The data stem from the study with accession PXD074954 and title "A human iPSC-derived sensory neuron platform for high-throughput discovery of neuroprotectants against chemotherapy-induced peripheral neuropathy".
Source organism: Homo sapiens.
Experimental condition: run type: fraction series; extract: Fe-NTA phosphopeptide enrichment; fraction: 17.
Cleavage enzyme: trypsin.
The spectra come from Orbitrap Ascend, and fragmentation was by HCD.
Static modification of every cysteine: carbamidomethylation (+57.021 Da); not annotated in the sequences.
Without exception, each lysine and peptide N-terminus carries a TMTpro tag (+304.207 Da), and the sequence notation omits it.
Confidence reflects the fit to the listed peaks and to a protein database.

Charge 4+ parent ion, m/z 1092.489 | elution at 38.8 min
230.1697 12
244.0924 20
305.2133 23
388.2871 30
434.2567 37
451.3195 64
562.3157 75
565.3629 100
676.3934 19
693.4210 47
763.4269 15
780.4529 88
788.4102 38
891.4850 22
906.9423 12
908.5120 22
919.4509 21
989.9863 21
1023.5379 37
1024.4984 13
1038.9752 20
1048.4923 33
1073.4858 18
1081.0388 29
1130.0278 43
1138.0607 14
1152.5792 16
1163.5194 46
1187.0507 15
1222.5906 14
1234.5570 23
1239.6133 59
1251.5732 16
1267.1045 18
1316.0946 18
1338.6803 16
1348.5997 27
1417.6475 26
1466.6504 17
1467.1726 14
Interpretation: EQPEMEDANS(+79.97)EKS(+79.97)INEENGEVSEDQSQNK
Estimated confidence: 99%
Other possibilities: none
Modifications: phosphorylation on S10 and phosphorylation on S13 | Chemical formula: C153[13C]21H281N41[15N]6O76P2S | Bonds covered: 18 of 28 | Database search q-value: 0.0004 | Taxon: Homo sapiens | Order taken from the database: P3-E4, S10-K12, S13-E20
Peak identities:
230.1697 12 ?
244.0924 20 int(NE)
305.2133 23 whole tag
388.2871 30 ?
434.2567 37 b1
451.3195 64 y1
562.3157 75 b2
565.3629 100 y2
676.3934 19 y3-NH3
693.4210 47 y3
763.4269 15 y4-NH3
780.4529 88 y4
788.4102 38 b4
891.4850 22 y5-NH3
906.9423 12 ?
908.5120 22 y5
919.4509 21 b5
989.9863 21 b12-H3PO4 2+
1023.5379 37 y6
1024.4984 13 ?
1038.9752 20 b12 2+
1048.4923 33 b6
1073.4858 18 b13-H3PO4 2+
1081.0388 29 ?
1130.0278 43 b14-H3PO4 2+
1138.0607 14 ?
1152.5792 16 y7
1163.5194 46 b7
1187.0507 15 b15-H3PO4 2+
1222.5906 14 y8-NH3
1234.5570 23 b8
1239.6133 59 y8
1251.5732 16 b16-H3PO4 2+
1267.1045 18 ?
1316.0946 18 b17-H3PO4 2+
1338.6803 16 y9
1348.5997 27 b9
1417.6475 26 ?
1466.6504 17 ?
1467.1726 14 ?